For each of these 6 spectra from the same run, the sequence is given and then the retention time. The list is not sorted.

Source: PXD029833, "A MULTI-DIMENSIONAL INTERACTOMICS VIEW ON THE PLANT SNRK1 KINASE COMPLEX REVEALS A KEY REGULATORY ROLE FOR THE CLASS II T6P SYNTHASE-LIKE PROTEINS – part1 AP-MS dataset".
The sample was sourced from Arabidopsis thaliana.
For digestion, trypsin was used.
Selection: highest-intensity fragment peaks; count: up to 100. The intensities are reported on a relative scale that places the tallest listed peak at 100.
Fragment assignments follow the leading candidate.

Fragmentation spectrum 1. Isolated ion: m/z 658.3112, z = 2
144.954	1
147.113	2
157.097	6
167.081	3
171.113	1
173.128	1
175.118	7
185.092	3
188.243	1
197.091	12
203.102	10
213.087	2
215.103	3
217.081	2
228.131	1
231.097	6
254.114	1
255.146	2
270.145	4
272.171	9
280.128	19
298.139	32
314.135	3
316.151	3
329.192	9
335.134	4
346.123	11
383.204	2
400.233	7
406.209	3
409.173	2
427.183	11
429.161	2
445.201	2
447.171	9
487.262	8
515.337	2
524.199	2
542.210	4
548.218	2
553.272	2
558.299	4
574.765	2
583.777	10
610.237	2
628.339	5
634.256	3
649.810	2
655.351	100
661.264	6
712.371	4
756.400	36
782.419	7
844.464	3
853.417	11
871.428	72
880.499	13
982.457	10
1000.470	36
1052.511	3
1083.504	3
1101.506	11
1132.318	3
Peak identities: {"175.118": "y1 +R", "272.171": "y2 +P", "329.192": "y3 +G", "400.233": "y4 +A", "487.262": "y5 +S", "558.299": "y6 +A", "655.351": "y7 +P", "756.400": "y8 +T", "871.428": "y9 +D", "1000.470": "y10 +E", "1101.506": "y11 +T", "215.103": "b2 +[Acetyl]-AT", "316.151": "b3 +T", "661.264": "b6 +EDT", "255.146": "y2-NH3", "383.204": "y4-NH3", "853.417": "y9-H2O", "982.457": "y10-H2O", "1083.504": "y11-H2O", "197.091": "b2-H2O", "298.139": "b3-H2O", "427.183": "b4-H2O", "542.210": "b5-H2O", "185.092": "internal TT-H2O", "203.102": "internal TT", "213.087": "internal TE-H2O", "217.081": "internal DT", "231.097": "internal TE", "270.145": "internal TPA", "314.135": "internal DTP", "346.123": "internal TED", "447.171": "internal TTED"}
Suggested sequence: [Acetyl]-ATTEDTPASAGPR
Probability correct: 99%
tR = 24.4 min

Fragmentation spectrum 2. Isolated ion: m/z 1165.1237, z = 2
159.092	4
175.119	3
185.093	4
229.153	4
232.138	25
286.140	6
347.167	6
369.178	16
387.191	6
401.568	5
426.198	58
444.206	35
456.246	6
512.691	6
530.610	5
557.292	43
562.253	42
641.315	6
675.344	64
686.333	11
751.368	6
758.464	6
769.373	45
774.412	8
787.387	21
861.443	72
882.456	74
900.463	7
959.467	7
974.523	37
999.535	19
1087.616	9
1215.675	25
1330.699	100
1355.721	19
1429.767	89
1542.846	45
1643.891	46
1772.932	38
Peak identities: {"175.119": "y1 +R", "232.138": "y2 +G", "347.167": "y3 +D", "562.253": "y5 +TN", "675.344": "y6 +I", "774.412": "y7 +V", "861.443": "y8 +S", "974.523": "y9 +I", "1087.616": "y10 +I", "1215.675": "y11 +Q", "1330.699": "y12 +D", "1429.767": "y13 +V", "1542.846": "y14 +L", "1643.891": "y15 +T", "1772.932": "y16 +E", "185.093": "b2 +[Acetyl]-AA", "286.140": "b3 +T", "387.191": "b4 +T", "444.206": "b5 +G", "557.292": "b6 +L", "686.333": "b7 +E", "787.387": "b8 +T", "900.463": "b9 +L", "999.535": "b10 +V", "1355.721": "b13 +DQI", "369.178": "b4-H2O", "426.198": "b5-H2O", "769.373": "b8-H2O", "882.456": "b9-H2O", "456.246": "internal LVDQ"}
Suggested sequence: [Acetyl]-AATTGLETLVDQIISVITNDGR
Probability correct: 90%
tR = 39.9 min

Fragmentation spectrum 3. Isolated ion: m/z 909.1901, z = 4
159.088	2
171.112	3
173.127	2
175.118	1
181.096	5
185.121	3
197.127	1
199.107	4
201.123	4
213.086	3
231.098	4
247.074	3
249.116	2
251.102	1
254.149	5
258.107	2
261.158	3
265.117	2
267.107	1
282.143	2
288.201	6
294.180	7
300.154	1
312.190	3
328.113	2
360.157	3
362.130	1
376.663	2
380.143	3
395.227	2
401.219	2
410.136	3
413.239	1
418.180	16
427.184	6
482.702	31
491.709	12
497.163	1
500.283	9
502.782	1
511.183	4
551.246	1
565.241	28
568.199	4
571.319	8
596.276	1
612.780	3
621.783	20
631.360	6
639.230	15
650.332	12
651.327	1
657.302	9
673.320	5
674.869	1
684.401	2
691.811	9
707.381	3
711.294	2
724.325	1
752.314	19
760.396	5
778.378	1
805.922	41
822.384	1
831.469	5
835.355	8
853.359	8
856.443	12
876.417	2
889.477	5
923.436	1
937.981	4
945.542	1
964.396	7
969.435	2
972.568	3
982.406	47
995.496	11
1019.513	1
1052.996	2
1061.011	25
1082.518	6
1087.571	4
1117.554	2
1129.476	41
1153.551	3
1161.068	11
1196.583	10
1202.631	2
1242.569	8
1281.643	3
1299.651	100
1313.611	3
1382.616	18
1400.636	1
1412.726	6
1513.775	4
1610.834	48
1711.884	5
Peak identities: {"631.360": "y5", "760.396": "y6 +E", "1087.571": "y9 +DLV", "1299.651": "y11 +PD", "650.332": "y11²⁺", "1412.726": "y12 +I", "1513.775": "y13 +T", "1610.834": "y14 +P", "805.922": "y14²⁺", "1711.884": "y15 +T", "856.443": "y15²⁺", "937.981": "y16²⁺ +Y", "995.496": "y17²⁺ +D", "1061.011": "y18²⁺ +M", "1117.554": "y19²⁺ +L", "1161.068": "y20²⁺ +S", "1196.583": "y21²⁺ +A", "267.107": "b2 +HE", "497.163": "b4 +DD", "568.199": "b5 +A", "639.230": "b6 +A", "752.314": "b7 +L", "376.663": "b7²⁺", "853.359": "b8 +T", "427.184": "b8²⁺", "982.406": "b9 +E", "491.709": "b9²⁺", "1129.476": "b10 +F", "565.241": "b10²⁺", "1242.569": "b11 +L", "621.783": "b11²⁺", "1313.611": "b12 +A", "657.302": "b12²⁺", "1400.636": "b13 +S", "201.123": "y2-NH3", "1281.643": "y11-H2O", "835.355": "b8-H2O", "418.180": "b8-H2O²⁺", "964.396": "b9-H2O", "482.702": "b9-H2O²⁺", "612.780": "b11-H2O²⁺", "1382.616": "b13-H2O", "691.811": "b13-H2O²⁺", "724.325": "a7", "171.112": "internal TP-CO", "181.096": "internal TP-H2O", "199.107": "internal TP", "213.086": "internal PD", "231.098": "internal TE", "247.074": "internal MD", "258.107": "internal DAA", "261.158": "internal FL", "265.117": "internal YT", "282.143": "internal TPT-H2O", "294.180": "internal PTI-H2O", "300.154": "internal TPT", "312.190": "internal PTI", "328.113": "internal PDD", "360.157": "internal LMD", "380.143": "internal DYT", "410.136": "internal MDY", "413.239": "internal TPTI", "511.183": "internal MDYT"}
Suggested sequence: HEDDAALTEFLASLMDYTPTIPDDLVEHYLAK
Probability correct: 99%
tR = 38.0 min

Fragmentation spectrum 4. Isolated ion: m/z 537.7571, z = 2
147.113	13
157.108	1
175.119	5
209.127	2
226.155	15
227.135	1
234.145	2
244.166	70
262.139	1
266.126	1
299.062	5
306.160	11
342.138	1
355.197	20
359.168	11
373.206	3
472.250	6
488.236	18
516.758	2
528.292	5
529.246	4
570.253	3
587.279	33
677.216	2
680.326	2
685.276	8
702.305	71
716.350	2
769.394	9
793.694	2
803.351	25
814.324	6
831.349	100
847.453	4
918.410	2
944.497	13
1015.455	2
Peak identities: {"147.113": "y1 +K", "244.166": "y2 +P", "373.206": "y3 +E", "488.236": "y4 +D", "716.350": "y6 +ID", "918.410": "y8 +SD", "359.168": "b3 +RSD", "472.250": "b4 +I", "587.279": "b5 +D", "702.305": "b6 +D", "831.349": "b7 +E", "226.155": "y2-H2O", "355.197": "y3-H2O", "342.138": "b3-NH3", "570.253": "b5-NH3", "685.276": "b6-NH3", "814.324": "b7-NH3", "803.351": "a7", "529.246": "parent-NH3²⁺"}
Suggested sequence: RSDIDDEPK
Probability correct: 99%
tR = 20.3 min

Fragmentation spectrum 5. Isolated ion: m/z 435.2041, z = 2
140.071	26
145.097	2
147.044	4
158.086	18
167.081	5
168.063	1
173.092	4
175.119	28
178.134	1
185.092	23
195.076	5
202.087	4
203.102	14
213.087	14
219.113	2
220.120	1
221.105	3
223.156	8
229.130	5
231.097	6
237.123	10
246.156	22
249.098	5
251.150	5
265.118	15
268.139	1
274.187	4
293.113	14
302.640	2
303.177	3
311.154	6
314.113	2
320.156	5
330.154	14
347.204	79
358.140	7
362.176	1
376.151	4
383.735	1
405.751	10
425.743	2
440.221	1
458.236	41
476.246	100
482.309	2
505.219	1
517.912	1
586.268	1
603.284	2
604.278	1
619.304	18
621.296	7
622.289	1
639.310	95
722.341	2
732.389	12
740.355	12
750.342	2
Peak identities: {"175.119": "y1 +R", "246.156": "y2 +A", "347.204": "y3 +T", "476.246": "y4 +E", "639.310": "y5 +Y", "320.156": "y5²⁺", "740.355": "y6 +T", "231.097": "b2 +ET", "229.130": "y2-NH3", "458.236": "y4-H2O", "621.296": "y5-H2O", "622.289": "y5-NH3", "311.154": "y5-H2O²⁺", "722.341": "y6-H2O", "213.087": "b2-H2O", "376.151": "b3-H2O", "203.102": "a2", "145.097": "internal TA-CO", "173.092": "internal TA", "237.123": "internal TY-CO", "265.118": "internal TY", "293.113": "internal YE"}
Suggested sequence: ETYETAR
Probability correct: 99%
tR = 20.5 min

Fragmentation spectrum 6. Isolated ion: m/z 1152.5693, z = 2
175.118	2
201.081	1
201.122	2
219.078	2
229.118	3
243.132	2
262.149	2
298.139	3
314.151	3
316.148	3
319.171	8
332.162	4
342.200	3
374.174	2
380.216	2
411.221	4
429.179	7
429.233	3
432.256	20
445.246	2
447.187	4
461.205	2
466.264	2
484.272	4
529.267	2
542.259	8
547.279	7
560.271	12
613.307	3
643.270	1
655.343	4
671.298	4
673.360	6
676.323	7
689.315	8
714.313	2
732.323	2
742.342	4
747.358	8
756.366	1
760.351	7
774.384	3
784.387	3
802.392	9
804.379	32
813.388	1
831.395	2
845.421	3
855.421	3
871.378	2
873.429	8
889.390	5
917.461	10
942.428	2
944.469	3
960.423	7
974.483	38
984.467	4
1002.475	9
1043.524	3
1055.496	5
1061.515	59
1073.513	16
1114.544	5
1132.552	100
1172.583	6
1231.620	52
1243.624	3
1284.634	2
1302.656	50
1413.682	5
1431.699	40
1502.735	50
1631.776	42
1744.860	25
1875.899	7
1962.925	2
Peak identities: {"175.118": "y1 +R", "262.149": "y2 +S", "319.171": "y3 +G", "432.256": "y4 +L", "547.279": "y5 +D", "676.323": "y6 +E", "747.358": "y7 +A", "804.379": "y8 +G", "917.461": "y9 +L", "974.483": "y10 +G", "1061.515": "y11 +S", "1132.552": "y12 +A", "1231.620": "y13 +V", "1302.656": "y14 +A", "1431.699": "y15 +E", "1502.735": "y16 +A", "1631.776": "y17 +E", "1744.860": "y18 +L", "1875.899": "y19 +M", "1962.925": "y20 +S", "229.118": "b2 +LD", "342.200": "b3 +L", "429.233": "b4 +S", "560.271": "b5 +M", "673.360": "b6 +L", "802.392": "b7 +E", "873.429": "b8 +A", "1002.475": "b9 +E", "1073.513": "b10 +A", "1172.583": "b11 +V", "1243.624": "b12 +A", "529.267": "y5-H2O", "1114.544": "y12-H2O", "1284.634": "y14-H2O", "1413.682": "y15-H2O", "411.221": "b4-H2O", "542.259": "b5-H2O", "655.343": "b6-H2O", "784.387": "b7-H2O", "855.421": "b8-H2O", "984.467": "b9-H2O", "1055.496": "b10-H2O", "201.122": "a2", "219.078": "internal SM", "243.132": "internal LE", "298.139": "internal DLS-H2O", "314.151": "internal LSM-H2O", "316.148": "internal DLS", "332.162": "internal LSM", "374.174": "internal MLE", "445.246": "internal LSML", "447.187": "internal DLSM", "461.205": "internal SMLE"}
Suggested sequence: LDLSMLEAEAVASGLGAEDLGSR
Probability correct: 99%
tR = 36.1 min